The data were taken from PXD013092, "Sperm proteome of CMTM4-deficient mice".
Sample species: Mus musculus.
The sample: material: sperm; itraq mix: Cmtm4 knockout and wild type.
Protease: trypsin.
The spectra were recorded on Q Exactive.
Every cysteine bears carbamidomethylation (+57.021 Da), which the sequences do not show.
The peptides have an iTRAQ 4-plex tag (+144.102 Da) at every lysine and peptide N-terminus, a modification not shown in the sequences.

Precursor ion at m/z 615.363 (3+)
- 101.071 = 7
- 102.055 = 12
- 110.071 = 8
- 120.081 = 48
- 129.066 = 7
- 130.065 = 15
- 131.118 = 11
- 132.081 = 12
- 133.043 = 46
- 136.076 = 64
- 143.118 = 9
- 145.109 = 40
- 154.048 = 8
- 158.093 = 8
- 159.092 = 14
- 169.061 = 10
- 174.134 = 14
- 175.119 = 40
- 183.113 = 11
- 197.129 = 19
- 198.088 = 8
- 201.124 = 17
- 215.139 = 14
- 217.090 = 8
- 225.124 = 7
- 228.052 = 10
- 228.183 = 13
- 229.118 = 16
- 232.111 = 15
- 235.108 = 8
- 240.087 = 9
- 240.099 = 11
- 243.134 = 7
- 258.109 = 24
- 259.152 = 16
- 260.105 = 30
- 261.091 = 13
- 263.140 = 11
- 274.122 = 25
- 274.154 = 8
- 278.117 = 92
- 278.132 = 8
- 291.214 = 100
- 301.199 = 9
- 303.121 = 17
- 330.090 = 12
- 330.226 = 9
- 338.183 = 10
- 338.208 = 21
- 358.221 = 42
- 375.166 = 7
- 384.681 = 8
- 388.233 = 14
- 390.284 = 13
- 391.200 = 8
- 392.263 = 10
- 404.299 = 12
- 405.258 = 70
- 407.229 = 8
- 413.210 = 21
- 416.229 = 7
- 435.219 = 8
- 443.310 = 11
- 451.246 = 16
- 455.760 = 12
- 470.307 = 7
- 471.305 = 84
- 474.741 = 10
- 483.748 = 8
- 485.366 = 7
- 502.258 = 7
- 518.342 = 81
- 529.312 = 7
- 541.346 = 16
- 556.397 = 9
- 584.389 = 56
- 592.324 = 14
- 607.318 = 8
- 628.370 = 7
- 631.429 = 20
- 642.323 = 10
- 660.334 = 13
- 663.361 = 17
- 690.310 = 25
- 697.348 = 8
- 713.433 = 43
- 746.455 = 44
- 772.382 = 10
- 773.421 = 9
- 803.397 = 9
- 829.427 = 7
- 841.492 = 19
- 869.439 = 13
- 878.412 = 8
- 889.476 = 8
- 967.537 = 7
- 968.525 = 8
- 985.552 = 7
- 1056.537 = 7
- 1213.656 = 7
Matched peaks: immonium Q 101.071 | immonium E 102.055 | intact tag 145.109 | b1+ 259.152 | y1+ 291.214 | a2+ 330.226 | b2+ 358.221 | y2-NH3+ 388.233 | y2+ 405.258 | a3+ 443.310 | b3+ 471.305 | y3+ 518.342 | y13+++ 529.312 | a4+ 556.397 | b4+ 584.389 | y4+ 631.429 | b5+ 713.433 | y5+ 746.455 | b6+ 841.492 | b8-H2O+ 967.537 | b8-NH3+ 968.525 | b8+ 985.552 | b10+ 1213.656
Best hit: NVLLEQSGIDILNK, 99%
Intensity explained: 39% | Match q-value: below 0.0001 | Taxon: Mus musculus | Measured neutral mass: 1843.067 Da | Order not fixed by the main ion series: S7-G8